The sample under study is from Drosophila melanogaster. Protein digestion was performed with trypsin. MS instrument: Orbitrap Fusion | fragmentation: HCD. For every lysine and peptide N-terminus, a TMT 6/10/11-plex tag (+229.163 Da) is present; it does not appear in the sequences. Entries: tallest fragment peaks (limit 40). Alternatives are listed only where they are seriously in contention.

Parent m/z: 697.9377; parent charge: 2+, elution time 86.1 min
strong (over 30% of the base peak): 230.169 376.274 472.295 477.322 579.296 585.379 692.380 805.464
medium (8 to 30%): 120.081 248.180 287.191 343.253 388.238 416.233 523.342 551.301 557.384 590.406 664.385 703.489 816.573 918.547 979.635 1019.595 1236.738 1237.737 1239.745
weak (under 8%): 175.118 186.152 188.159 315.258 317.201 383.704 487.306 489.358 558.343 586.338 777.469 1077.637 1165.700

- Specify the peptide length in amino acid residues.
  Its length is 8 residues.

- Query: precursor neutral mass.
  It is 1393.861 Da, since (m/z − 1.00728) × 2 gives that value.

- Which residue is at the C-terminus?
  The residue is lysine (K).

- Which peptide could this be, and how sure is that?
  GEYLLLTK, firm, 99%

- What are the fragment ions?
  y1 376.274; y2 477.322; y3 590.406; y4 703.489; y5 816.573; y6 979.635; b1 287.191; b2 416.233; b3 579.296; b4 692.380; b5 805.464; b6 918.547; b7 1019.595; a2 388.238; a3 551.301; a4 664.385; a5 777.469; intact tag 230.169

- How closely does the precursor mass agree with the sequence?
  Calc. m/z 697.9366, error +1.6 ppm.